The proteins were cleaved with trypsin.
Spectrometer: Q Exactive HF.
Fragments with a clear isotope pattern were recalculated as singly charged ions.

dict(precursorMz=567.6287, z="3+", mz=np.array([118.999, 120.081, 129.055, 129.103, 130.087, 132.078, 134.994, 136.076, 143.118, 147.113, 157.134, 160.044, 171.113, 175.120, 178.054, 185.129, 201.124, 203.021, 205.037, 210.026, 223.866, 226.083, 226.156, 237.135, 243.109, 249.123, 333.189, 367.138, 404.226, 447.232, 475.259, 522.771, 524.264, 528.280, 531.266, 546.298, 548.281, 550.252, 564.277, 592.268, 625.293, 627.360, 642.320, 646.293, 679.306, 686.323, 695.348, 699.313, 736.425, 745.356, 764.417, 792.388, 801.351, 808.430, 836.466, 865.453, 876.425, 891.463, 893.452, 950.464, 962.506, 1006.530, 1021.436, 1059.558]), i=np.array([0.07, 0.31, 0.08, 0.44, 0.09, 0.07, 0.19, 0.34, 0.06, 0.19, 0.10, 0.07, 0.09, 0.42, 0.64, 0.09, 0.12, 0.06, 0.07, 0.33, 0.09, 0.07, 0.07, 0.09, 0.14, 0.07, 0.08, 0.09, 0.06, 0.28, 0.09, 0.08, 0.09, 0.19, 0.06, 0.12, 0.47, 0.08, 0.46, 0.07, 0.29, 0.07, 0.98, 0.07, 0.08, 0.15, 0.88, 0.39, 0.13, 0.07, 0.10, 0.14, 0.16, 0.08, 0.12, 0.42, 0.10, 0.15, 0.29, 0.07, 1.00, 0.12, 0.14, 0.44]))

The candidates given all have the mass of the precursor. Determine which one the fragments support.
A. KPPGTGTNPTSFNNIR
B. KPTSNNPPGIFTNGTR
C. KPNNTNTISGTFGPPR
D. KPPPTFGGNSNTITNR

Best fit: B
Matched b and y ions by option: 2 for A, 14 for B, 2 for C and 2 for D.

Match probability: 0.99
Matched peaks: 962.51 -> y9, 642.32 -> b6, 695.35 -> y6, 548.28 -> y5, 1059.56 -> y10, 175.12 -> y1, 865.45 -> y8, 120.08 -> immonium F, 625.29 -> b6-NH3, 893.45 -> b9, 447.23 -> y4, 528.28 -> b5, 1006.53 -> b10, 876.43 -> b9-NH3, 171.11 -> GI internal, 808.43 -> y7, 333.19 -> y3, 249.12 -> FT internal, 226.16 -> b2, 143.12 -> GI-CO internal